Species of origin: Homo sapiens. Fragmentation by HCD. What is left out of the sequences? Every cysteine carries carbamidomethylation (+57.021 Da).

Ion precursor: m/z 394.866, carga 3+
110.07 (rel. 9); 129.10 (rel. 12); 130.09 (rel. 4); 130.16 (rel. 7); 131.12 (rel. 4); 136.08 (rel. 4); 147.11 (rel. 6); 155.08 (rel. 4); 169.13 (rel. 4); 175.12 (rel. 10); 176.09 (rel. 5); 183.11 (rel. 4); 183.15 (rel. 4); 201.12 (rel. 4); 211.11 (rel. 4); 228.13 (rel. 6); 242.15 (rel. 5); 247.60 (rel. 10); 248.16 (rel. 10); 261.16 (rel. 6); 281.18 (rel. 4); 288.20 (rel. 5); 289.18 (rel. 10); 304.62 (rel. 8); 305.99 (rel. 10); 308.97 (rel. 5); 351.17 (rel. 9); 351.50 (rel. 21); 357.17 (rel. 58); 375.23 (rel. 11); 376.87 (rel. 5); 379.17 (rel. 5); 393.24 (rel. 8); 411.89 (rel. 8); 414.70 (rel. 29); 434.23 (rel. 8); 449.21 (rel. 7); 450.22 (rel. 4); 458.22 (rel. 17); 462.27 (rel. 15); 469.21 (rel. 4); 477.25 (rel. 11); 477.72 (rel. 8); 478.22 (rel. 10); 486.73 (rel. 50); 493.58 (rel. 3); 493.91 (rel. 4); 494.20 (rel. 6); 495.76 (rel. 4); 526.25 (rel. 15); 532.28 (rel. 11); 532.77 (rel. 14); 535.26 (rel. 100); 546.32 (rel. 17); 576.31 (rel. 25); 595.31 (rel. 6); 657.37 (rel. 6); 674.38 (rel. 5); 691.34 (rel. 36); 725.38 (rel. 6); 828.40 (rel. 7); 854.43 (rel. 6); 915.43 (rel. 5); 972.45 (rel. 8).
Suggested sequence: LPGSHDNSSLR
Posterior probability: 99%
Other possibilities: none found
Modified residues: none | Monoisotopic mass: 1181.5789 Da | Cleavages seen: 10 of 10 | Organism: Homo sapiens | Neutral mass: 1181.576 Da | Order taken from the database: none
Marked peaks:
175.12 → y1 +R
288.20 → y2 +L
375.23 → y3 +S
462.27 → y4 +S
576.31 → y5 +N
691.34 → y6 +D
828.40 → y7 +H
414.70 → y7++
915.43 → y8 +S
458.22 → y8++
972.45 → y9 +G
486.73 → y9++
535.26 → y10++ +P
357.17 → y10+++
449.21 → y8-H2O++
477.72 → y9-H2O++
478.22 → y9-NH3++
526.25 → y10-H2O++
183.15 → a2
155.08 → internal PG
183.11 → internal SL-H2O
201.12 → internal SL
379.17 → internal PGSH
494.20 → internal PGSHD
110.07 → H immonium